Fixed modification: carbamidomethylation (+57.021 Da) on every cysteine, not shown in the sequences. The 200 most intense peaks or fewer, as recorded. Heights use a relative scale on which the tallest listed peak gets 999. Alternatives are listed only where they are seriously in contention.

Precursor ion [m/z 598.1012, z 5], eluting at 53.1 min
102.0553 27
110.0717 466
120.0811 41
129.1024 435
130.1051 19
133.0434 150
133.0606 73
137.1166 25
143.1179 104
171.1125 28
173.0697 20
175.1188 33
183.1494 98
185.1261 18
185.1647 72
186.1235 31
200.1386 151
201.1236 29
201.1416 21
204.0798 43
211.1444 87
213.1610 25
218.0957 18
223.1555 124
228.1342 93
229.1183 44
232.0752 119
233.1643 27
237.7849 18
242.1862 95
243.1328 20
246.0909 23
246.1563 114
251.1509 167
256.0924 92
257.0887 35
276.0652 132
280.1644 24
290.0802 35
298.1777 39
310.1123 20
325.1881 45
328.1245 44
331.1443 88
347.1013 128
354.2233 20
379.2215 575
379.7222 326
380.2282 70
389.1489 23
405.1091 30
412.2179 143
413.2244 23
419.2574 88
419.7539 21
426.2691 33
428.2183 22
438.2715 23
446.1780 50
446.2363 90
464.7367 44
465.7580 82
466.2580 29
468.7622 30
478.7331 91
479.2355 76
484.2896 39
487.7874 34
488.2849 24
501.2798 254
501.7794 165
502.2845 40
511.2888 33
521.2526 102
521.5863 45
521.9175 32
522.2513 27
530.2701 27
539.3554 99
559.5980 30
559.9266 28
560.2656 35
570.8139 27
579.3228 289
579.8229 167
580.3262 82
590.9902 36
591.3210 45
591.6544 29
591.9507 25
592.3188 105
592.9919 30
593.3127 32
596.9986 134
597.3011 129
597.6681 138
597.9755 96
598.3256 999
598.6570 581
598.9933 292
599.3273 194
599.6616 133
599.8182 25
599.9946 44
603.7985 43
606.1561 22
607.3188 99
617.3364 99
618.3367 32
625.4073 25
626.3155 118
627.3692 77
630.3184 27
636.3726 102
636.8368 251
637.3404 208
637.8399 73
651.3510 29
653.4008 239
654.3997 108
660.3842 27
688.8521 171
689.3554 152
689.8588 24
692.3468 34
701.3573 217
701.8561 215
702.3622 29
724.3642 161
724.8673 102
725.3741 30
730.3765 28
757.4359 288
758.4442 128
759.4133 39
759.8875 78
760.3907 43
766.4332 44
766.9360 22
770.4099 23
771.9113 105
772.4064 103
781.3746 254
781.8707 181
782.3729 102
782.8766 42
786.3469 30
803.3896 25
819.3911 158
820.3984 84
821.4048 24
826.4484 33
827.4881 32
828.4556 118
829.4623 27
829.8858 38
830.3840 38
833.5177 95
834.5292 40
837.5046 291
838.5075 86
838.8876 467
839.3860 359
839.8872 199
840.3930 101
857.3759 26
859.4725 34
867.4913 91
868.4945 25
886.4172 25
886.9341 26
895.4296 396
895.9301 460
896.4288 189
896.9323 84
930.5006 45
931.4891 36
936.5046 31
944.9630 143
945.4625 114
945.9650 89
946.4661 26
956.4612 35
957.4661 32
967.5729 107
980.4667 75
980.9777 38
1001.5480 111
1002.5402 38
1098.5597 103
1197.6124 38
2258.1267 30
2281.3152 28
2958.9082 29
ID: KIPSLNVDCAVLDCEDGVAANKKNEAR
Probability correct: 0.99
Runners-up: n/a
Elemental formula: C123H208N38O44S2; Monoisotopic mass: 2985.4648 Da; Mass error: +1.6 ppm; Cleavages seen: 18 of 26; From protein: Citramalyl-CoA lyase, mitochondrial (CLYBL, Q8N0X4); Residues: 61-87; Measured neutral mass: 2985.470 Da
Interpreted peaks: 102.06 imm(E) | 133.04 imm(C(cam)) | 175.12 y1 | 228.13 GVA internal | 242.19 b2 | 246.16 y2 | 280.16 IPS-H2O internal | 298.18 IPS internal | 331.14 CAV internal | 347.10 DCA internal | 389.15 LDC internal | 405.11 DCE internal | 412.22 PSLN internal | 413.22 PSLN internal 13C | 426.27 b4 | 465.76 y8²⁺ | 466.26 y8²⁺ 13C | 501.28 y9²⁺ | 501.78 y9²⁺ 13C | 502.28 y9²⁺ 13C2 | 511.29 PSLNV internal | 521.25 y14³⁺ | 521.59 y14³⁺ 13C | 521.92 y14³⁺ 13C2 | 522.25 y14³⁺ 13C3 | 539.36 b5 | 559.60 y15³⁺ | 570.81 y11-NH3²⁺ | 579.32 y11²⁺ | 579.82 y11²⁺ 13C | 580.33 y11²⁺ 13C2 | 617.34 y5 | 618.34 y5 13C | 625.41 a6 | 626.32 PSLNVD internal | 636.37 b6-NH3 | 636.84 y12²⁺ | 637.34 y12²⁺ 13C | 637.84 y12²⁺ 13C2 | 653.40 b6 | 654.40 b6 13C | 692.35 y13-H2O²⁺ | 701.36 y13²⁺ | 701.86 y13²⁺ 13C | 702.36 y13²⁺ 13C2 | 781.37 y14²⁺ | 781.87 y14²⁺ 13C | 782.37 y14²⁺ 13C2 | 782.88 y14²⁺ 13C3 | 829.89 y15-H2O²⁺ | 830.38 y15-H2O²⁺ 13C | 838.89 y15²⁺ | 839.39 y15²⁺ 13C | 839.89 y15²⁺ 13C2 | 840.39 y15²⁺ 13C3 | 859.47 y7 | 867.49 b8 | 868.49 b8 13C | 886.42 y16-H2O²⁺ | 895.43 y16²⁺ | 895.93 y16²⁺ 13C | 896.43 y16²⁺ 13C2 | 896.93 y16²⁺ 13C3 | 944.96 y17²⁺ | 945.46 y17²⁺ 13C | 945.97 y17²⁺ 13C2 | 946.47 y17²⁺ 13C3 | 1001.55 y9 | 1098.56 b10

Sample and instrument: Taxon: Homo sapiens. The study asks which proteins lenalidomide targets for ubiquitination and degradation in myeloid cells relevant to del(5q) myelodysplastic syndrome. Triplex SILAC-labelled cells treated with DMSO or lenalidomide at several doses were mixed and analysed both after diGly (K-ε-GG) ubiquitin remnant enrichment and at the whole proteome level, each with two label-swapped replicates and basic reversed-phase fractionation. The sample: extract: whole proteome; method: triplex SILAC (light/medium/heavy), basic reversed-phase fractionation, Q Exactive; silac mix: light lenalidomide 1 uM, medium lenalidomide 10 uM, heavy DMSO; fraction: 04. Proteins were proteolysed with trypsin. Fragmentation technique: HCD.